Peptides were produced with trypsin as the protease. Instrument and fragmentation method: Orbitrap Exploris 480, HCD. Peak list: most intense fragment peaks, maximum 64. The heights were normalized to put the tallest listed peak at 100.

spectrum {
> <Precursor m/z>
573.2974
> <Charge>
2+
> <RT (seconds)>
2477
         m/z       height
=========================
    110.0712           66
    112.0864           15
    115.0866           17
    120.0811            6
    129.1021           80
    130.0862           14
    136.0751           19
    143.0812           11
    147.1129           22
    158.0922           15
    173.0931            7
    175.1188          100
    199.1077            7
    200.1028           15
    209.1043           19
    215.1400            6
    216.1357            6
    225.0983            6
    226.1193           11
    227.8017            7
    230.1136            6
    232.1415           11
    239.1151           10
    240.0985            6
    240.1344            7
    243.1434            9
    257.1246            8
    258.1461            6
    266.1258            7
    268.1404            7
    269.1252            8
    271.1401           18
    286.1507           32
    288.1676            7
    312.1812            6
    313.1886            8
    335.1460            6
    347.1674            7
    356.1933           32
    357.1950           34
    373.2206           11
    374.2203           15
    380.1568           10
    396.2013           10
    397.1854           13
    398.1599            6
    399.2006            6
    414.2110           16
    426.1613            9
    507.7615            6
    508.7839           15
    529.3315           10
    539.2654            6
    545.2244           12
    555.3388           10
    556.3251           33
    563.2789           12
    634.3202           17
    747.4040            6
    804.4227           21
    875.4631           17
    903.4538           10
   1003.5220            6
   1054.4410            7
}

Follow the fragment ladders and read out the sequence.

The neutral mass is 1144.580 Da for the 2+ precursor at m/z 573.2974.

The y-ion series, read from the C-terminus, with a start of 19.018 (water plus a proton):
y1 175.1188: +156.1010 = R
y2 312.1812: +137.0624 = H
y ion 563.2789: +251.0977 = perhaps H + N (order unknown)
y ion 634.3202: +71.0413 = A
y ion 747.4040: +113.0838 = L/I
y ion 804.4227: +57.0187 = G
y ion 875.4631: +71.0404 = A
y ion 1003.5220: +128.0589 = perhaps Q, or A + G (order unknown)
Gap from the last y ion to MH+: 142.07 = a mass that would fit A + A

b series | from N-terminus | start H+ (1.007):
b2 143.0812: +142.0739 = a mass that would fit A + A
b3 200.1028: +57.0216 = G
b4 271.1401: +71.0373 = A
b ion 399.2006: +128.0605 = perhaps Q, or A + G (order unknown)

Reading, N- to C-terminus: {142.0739}GAAGLA{251.0977}HR (unresolved stretches are given as masses). Leu and Ile weigh the same, so both are written L.

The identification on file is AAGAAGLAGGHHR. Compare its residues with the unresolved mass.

142.0739 Da is AA, whose residues add up to 142.074.
251.0977 Da is GGH, whose residues add up to 251.102.
Peptide mass: 1144.585 Da (calculated).

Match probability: 99%
Fragment annotation: 110.0712 imm H; 112.0864 imm R-NH3; 115.0866 a2; 143.0812 b2; 158.0922 y1-NH3; 175.1188 y1; 200.1028 b3; 243.1434 a4; 257.1246 int(GAAG); 271.1401 b4; 312.1812 y2; 313.1886 int(AAGL); 399.2006 b6; 563.2789 y5; 634.3202 y6; 747.4040 y7; 804.4227 y8; 875.4631 y9; 1003.5220 y11